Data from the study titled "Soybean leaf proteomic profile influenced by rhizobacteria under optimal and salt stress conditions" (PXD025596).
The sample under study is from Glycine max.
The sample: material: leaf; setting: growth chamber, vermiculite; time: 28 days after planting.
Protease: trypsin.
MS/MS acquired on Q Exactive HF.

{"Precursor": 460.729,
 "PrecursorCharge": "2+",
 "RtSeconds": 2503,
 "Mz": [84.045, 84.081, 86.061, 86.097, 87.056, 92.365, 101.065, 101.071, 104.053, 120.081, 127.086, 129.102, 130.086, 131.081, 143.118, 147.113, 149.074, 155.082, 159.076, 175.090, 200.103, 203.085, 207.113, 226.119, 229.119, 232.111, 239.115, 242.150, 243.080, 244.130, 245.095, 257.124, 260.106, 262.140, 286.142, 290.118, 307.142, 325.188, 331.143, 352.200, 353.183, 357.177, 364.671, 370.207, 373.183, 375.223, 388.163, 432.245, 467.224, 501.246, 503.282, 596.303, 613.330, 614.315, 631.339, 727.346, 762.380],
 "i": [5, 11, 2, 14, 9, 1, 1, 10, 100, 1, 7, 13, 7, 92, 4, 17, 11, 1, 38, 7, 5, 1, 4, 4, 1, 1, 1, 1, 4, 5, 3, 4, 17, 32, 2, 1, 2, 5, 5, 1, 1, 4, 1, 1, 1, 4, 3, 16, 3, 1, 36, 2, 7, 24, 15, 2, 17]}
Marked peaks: {"y1": 147.113, "y2": 262.140, "y3": 375.223, "y4": 432.245, "y5": 503.282, "y6": 631.339, "y7": 762.380, "b2": 159.076, "b3": 290.118, "y1-H2O": 129.102, "y1-NH3": 130.086, "y2-H2O": 244.130, "y6-H2O": 613.330, "y6-NH3": 614.315, "y7-NH3++": 373.183, "a2": 131.081, "internal AM-CO": 175.090, "internal QA": 200.103, "internal AM": 203.085, "internal ID": 229.119, "internal MQ-CO": 232.111, "internal AGI": 242.150, "internal QAG": 257.124, "internal MQ": 260.106, "internal GID": 286.142, "internal AMQ": 331.143, "internal AGID": 357.177, "internal QAGI": 370.207, "internal MQAG": 388.163, "imm. Q-NH3": 84.045, "imm. K-NH3": 84.081, "imm. L/I": 86.097, "imm. Q": 101.071, "imm. M": 104.053}
Candidates:
1. SAMQAGIDK, confident
Modifications: none; Elemental formula: C37H65N11O14S; Calculated mass: 919.4433 Da; Matched intensity: 88%; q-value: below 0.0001; Residues the ladder does not order: S1-A2